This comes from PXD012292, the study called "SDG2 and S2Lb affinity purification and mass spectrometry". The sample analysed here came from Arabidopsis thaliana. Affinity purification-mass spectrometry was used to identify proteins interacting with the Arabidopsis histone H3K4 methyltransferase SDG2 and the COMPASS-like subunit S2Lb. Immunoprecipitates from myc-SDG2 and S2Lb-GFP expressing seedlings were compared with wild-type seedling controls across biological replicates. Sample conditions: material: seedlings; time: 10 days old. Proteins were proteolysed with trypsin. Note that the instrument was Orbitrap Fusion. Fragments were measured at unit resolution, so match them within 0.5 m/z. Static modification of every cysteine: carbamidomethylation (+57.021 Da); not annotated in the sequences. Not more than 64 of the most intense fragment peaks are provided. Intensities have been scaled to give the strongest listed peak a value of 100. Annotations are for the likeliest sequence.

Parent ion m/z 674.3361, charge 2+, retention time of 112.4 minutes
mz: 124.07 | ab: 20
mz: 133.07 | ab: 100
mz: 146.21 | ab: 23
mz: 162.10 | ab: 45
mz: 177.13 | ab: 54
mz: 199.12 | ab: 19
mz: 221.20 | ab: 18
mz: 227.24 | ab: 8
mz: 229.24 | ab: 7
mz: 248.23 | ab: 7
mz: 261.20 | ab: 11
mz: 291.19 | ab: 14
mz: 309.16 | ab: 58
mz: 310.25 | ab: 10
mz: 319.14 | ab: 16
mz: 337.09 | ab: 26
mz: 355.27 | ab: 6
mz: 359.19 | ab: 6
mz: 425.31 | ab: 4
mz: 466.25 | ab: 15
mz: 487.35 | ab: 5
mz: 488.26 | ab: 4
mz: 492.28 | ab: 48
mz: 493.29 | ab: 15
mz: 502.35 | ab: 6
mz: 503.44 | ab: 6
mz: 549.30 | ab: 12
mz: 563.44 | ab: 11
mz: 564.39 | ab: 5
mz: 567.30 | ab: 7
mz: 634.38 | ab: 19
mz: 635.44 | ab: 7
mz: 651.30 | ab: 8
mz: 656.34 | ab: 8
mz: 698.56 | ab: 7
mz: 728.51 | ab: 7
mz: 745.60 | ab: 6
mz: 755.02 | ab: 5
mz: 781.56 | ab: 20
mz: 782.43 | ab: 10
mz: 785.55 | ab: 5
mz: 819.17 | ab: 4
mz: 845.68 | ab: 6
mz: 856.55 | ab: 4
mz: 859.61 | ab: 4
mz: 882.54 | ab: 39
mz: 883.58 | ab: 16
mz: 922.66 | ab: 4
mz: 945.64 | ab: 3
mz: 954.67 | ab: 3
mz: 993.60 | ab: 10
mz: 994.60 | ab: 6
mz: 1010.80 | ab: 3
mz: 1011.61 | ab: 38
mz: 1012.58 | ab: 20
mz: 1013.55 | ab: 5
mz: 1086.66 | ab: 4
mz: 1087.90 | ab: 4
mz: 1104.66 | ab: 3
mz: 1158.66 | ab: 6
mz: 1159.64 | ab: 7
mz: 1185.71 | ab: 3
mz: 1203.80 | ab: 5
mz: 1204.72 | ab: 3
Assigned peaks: a1 162.10, y2 248.23, a2 309.16, b2-H2O 319.14, b2 337.09, b3 466.25, y4 492.28, y4+i 493.29, b4-H2O 549.30, y5 563.44, y5+i 564.39, b4 567.30, y6 634.38, y6+i 635.44, y7 781.56, y7+i 782.43, b6 785.55, b7 856.55, y8 882.54, y8+i 883.58, y9-H2O 993.60, y9 1011.61, y9+i 1012.58, y10 1158.66
Leading candidate: [+42.0106]-FFETFAAPFTK [80%]
Measured neutral mass: 1346.658 Da